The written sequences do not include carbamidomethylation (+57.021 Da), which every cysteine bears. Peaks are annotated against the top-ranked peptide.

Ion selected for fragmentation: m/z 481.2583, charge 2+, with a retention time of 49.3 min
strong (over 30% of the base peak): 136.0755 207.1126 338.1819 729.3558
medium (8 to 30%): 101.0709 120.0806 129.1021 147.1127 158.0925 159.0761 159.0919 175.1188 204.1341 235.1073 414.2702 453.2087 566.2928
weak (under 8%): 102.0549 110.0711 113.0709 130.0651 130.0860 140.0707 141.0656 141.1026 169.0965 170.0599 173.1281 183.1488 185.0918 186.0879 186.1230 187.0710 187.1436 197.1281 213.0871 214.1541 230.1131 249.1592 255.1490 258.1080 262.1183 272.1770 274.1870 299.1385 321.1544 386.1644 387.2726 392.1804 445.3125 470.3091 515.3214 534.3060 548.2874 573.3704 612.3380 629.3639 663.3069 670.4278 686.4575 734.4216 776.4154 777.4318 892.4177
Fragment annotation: {"y1": 147.11, "y2": 204.13, "y4": 414.27, "y5": 515.32, "y6": 629.36, "y7": 776.42, "b2": 186.09, "y1-H2O": 129.10, "y1-NH3": 130.09, "y2-H2O": 186.12, "y5-H2O^2+": 249.16, "y6-NH3": 612.34, "a2": 158.09, "F immonium": 120.08}
Best hit: NAFNTPIGK (0.99)
Modifications: none
Explained intensity: 21%
Backbone bonds with an ion: 6 of 8
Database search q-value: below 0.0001
Source protein: Leucine/isoleucine/valine transporter subunit, periplasmic-binding component of ABC superfamily (livK1, Q1LKG9)
Location: 338-346
Protein's organism: Cupriavidus metallidurans
Residues whose order the peaks leave open: N1-A2, P6-I7

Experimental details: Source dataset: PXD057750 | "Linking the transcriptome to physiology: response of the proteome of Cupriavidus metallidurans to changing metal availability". Sample organism: Cupriavidus metallidurans CH34. The proteins underwent trypsin digestion. Run on Orbitrap Exploris 480, fragmented with HCD.